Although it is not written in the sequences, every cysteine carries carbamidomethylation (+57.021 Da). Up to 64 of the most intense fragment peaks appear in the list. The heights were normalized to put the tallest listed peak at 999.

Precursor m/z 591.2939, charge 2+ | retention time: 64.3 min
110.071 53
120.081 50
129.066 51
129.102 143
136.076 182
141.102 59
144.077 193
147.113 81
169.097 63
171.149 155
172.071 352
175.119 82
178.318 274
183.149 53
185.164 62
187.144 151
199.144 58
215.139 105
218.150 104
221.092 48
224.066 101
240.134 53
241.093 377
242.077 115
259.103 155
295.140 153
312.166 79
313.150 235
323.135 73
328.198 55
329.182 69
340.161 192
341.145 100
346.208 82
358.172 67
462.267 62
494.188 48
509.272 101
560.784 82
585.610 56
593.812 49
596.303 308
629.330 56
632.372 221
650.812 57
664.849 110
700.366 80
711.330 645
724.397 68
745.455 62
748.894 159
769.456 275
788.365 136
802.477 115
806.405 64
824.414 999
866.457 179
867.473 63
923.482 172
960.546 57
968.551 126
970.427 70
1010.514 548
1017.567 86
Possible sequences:
1. (carb)-QSVLDSYQAK (prob. 0.85)
Modified residues: carbamylation on the N-terminus; Calculated monoisotopic mass: 1180.5724 Da; Precursor mass error: +0.7 ppm; Matched intensity: 56%; Observed mass: 1180.573 Da
Ions assigned:
110.071 53 none
120.081 50 none
129.066 51 none
129.102 143 y1-H2O
136.076 182 imm. Y
141.102 59 none
144.077 193 a1
147.113 81 y1
169.097 63 none
171.149 155 none
172.071 352 b1
175.119 82 none
178.318 274 none
183.149 53 none
185.164 62 none
187.144 151 none
199.144 58 none
215.139 105 none
218.150 104 y2
221.092 48 none
224.066 101 none
240.134 53 none
241.093 377 b2-H2O
242.077 115 b2-NH3
259.103 155 b2
295.140 153 none
312.166 79 none
313.150 235 none
323.135 73 none
328.198 55 y3-H2O
329.182 69 y3-NH3
340.161 192 b3-H2O
341.145 100 b3-NH3
346.208 82 y3
358.172 67 b3
462.267 62 none
494.188 48 internal DSYQ
509.272 101 y4
560.784 82 none
585.610 56 none
593.812 49 none
596.303 308 y5
629.330 56 none
632.372 221 none
650.812 57 none
664.849 110 none
700.366 80 none
711.330 645 y6
724.397 68 none
745.455 62 none
748.894 159 none
769.456 275 none
788.365 136 none
802.477 115 none
806.405 64 y7-H2O
824.414 999 y7
866.457 179 none
867.473 63 none
923.482 172 y8
960.546 57 none
968.551 126 none
970.427 70 none
1010.514 548 y9
1017.567 86 none

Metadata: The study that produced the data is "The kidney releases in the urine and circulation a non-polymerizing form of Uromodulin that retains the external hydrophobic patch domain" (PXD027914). The sample: organism: Homo sapiens; method: Orbitrap Fusion Lumos, trypsin digest, EThcD. The digestion used trypsin. These are HCD spectra.